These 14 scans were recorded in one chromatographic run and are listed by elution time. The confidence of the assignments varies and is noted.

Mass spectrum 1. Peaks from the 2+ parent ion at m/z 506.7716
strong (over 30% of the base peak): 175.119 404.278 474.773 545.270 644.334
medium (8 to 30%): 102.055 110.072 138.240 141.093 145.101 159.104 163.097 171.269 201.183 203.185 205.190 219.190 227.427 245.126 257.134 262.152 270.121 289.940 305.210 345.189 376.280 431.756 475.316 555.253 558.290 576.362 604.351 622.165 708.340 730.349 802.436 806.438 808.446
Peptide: no peptide assigned
Measured neutral mass: 1011.529 Da

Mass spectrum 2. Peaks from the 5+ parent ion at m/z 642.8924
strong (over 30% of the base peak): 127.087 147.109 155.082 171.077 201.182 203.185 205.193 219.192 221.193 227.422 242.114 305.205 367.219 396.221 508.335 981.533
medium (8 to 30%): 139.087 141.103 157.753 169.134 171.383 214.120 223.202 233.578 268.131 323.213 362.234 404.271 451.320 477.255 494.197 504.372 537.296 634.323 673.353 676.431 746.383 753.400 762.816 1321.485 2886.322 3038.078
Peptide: unknown
Measured neutral mass: 3209.426 Da

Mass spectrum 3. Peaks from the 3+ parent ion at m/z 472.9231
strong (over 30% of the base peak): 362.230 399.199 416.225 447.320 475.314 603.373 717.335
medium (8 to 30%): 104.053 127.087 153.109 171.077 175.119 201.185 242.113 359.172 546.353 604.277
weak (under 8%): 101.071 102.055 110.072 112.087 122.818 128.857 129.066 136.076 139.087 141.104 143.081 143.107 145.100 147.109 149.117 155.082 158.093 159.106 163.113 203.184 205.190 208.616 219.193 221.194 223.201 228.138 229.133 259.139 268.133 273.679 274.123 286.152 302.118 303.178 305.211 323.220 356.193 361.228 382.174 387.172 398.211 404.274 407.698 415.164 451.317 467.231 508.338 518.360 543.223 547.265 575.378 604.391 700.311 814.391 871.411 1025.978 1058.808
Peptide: unassigned
Measured neutral mass: 1415.747 Da

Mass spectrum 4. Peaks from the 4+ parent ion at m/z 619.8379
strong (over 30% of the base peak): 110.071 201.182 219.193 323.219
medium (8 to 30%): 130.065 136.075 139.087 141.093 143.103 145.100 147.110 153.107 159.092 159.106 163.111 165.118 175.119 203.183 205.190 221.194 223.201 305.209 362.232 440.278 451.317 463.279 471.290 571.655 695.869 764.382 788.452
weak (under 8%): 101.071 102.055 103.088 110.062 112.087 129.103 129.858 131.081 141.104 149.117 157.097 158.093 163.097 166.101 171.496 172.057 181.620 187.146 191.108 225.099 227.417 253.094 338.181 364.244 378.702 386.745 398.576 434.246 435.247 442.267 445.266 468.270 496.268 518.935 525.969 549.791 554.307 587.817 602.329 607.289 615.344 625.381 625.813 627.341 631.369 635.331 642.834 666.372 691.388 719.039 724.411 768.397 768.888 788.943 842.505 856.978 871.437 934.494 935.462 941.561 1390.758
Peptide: unknown
Measured neutral mass: 2475.322 Da

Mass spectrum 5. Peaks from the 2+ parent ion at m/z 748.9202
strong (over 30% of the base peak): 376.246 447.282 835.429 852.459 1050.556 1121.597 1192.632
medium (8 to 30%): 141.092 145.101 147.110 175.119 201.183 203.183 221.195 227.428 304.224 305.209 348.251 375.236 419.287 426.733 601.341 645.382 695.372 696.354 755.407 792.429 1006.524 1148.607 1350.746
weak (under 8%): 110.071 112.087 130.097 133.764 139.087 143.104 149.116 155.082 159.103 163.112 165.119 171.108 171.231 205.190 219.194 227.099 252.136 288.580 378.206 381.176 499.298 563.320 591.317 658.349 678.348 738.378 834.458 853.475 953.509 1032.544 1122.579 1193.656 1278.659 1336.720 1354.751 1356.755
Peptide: [iTRAQ8plex]-AAPTPPGPELSR
Conf.: near certain, 99%
PTMs: an iTRAQ 8-plex tag on the N-terminus; Elemental formula: C59[13C]7H109N18[15N]O20; Calculated monoisotopic mass: 1495.8301 Da; Measured neutral mass: 1495.826 Da; Order taken from the database: P8-E9, L10-S11
Labelled peaks:
- 112.087: Imm-R-NH3
- 155.082: int PG
- 175.119: y1+
- 252.136: int PPG
- 348.251: a1+
- 375.236: y3+
- 376.246: b1+
- 378.206: y7++
- 381.176: int PGPE
- 419.287: a2+
- 426.733: y8++
- 447.282: b2+
- 591.317: int PPGPEL
- 601.341: y5+
- 645.382: b4+
- 658.349: y6+
- 738.378: y7-NH3+
- 755.407: y7+
- 834.458: y8-H2O+
- 835.429: y8-NH3+
- 852.459: y8+
- 953.509: y9+
- 1032.544: y10-H2O+
- 1050.556: y10+
- 1121.597: y11+

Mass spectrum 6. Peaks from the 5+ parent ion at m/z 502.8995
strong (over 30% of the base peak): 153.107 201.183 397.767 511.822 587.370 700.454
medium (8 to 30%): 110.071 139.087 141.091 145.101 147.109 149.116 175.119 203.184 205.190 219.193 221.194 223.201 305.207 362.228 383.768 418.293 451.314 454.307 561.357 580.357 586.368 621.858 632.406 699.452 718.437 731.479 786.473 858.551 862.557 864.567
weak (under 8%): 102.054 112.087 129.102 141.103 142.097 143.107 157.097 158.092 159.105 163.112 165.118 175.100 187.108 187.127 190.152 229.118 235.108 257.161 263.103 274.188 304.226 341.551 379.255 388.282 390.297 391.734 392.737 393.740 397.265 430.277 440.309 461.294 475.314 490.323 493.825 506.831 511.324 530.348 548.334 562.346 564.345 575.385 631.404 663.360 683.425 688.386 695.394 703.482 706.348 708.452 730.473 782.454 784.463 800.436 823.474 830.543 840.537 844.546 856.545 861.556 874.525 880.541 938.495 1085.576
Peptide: [iTRAQ8plex]-GK[iTRAQ8plex]LDVFDDK[iTRAQ8plex]EK[iTRAQ8plex]
Conf.: near certain, 99%
PTMs: an iTRAQ 8-plex tag on the N-terminus, an iTRAQ 8-plex tag on K2, an iTRAQ 8-plex tag on K9 and an iTRAQ 8-plex tag on K11; Elemental formula: C85[13C]28H188N26[15N]4O32; Calculated monoisotopic mass: 2509.4827 Da; Measured neutral mass: 2509.461 Da; Order taken from the database: none
Labelled peaks:
- 102.054: Imm-E
- 362.228: b1+
- 397.767: b2++
- 451.314: y1+
- 454.307: b3++
- 506.831: y3++
- 511.822: b4++
- 561.357: b5++
- 562.346: y2-H2O+
- 564.345: y4++
- 580.357: y2+
- 621.858: y5++
- 663.360: int DDK[iTRAQ8plex]
- 695.394: y6++

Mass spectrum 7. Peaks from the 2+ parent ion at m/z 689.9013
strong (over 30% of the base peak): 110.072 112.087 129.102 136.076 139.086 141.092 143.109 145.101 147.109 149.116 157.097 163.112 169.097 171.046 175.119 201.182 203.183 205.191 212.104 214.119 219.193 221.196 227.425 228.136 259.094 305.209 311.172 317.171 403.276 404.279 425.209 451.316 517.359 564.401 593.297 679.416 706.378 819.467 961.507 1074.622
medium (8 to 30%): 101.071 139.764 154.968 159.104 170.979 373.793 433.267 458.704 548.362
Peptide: no reliable match
Measured neutral mass: 1377.788 Da

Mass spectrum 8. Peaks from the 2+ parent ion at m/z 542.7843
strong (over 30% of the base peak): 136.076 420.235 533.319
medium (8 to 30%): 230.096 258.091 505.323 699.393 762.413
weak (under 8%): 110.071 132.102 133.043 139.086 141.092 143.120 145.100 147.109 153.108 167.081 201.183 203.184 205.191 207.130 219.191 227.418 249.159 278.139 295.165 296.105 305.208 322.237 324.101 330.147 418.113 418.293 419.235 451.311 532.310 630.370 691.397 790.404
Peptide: not identified
Measured neutral mass: 1083.554 Da

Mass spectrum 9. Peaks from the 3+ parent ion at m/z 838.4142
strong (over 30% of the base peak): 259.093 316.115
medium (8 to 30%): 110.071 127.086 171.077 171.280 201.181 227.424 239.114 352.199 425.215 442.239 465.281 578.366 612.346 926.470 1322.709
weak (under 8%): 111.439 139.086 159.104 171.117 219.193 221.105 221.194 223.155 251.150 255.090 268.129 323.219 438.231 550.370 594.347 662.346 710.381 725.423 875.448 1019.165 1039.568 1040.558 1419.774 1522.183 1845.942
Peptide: unknown
Measured neutral mass: 2512.221 Da

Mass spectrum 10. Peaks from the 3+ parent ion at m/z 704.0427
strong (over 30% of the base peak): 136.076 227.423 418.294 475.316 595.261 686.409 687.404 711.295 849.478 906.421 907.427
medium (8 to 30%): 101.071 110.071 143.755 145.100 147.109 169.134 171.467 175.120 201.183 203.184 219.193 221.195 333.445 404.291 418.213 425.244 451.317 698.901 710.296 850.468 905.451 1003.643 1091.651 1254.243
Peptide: no reliable match
Measured neutral mass: 2109.106 Da

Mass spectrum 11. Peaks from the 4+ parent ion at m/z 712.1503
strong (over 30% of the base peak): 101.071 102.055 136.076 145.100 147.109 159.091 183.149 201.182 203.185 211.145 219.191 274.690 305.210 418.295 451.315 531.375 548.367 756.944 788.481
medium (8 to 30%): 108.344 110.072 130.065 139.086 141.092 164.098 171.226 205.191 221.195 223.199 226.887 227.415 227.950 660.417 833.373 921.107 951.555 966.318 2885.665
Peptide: [iTRAQ8plex]-ILEQYEK[iTRAQ8plex]PLWEMEPK[iTRAQ8plex]
Conf.: very likely, 95%
PTMs: an iTRAQ 8-plex tag on the N-terminus, an iTRAQ 8-plex tag on K7 and an iTRAQ 8-plex tag on K15; Elemental formula: C111[13C]21H209N28[15N]3O35S; Calculated monoisotopic mass: 2844.5864 Da; Measured neutral mass: 2844.572 Da; Order taken from the database: E6-K7, P8-E13
Labelled peaks:
- 101.071: Imm-Q
- 102.055: Imm-E
- 136.076: Imm-Y
- 159.091: Imm-W
- 183.149: int PL-CO
- 211.145: int PL
- 274.690: y2++
- 305.210: tag ion
- 418.295: b1+
- 451.315: y1+
- 531.375: b2+
- 548.367: y2+
- 660.417: b3+
- 756.944: b7++
- 788.481: b4+
- 951.555: b5+

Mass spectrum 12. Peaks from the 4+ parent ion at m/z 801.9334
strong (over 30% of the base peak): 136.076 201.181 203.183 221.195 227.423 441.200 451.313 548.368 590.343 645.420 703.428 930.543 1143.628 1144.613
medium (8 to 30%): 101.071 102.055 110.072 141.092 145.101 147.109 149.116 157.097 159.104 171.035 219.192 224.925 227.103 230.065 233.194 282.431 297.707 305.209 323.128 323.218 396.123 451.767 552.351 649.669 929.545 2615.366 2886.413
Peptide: not identified
Measured neutral mass: 3203.704 Da

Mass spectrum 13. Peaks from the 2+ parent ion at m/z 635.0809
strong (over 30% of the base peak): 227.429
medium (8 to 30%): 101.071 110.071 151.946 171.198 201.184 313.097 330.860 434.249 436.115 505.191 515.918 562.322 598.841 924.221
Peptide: no peptide assigned
Measured neutral mass: 1268.147 Da

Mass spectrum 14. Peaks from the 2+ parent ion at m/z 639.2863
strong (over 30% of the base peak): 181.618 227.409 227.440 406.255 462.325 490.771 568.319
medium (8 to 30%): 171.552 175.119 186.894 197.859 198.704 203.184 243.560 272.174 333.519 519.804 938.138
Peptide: not identified
Measured neutral mass: 1276.558 Da

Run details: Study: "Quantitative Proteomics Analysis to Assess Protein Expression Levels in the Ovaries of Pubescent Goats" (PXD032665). Species sampled: Capra hircus. Sample details: strain: Anhui white goat; material: ovary; itraq mix: prepubertal and pubertal ovaries. Digestion was done with trypsin. The peptides were measured on Q Exactive HF.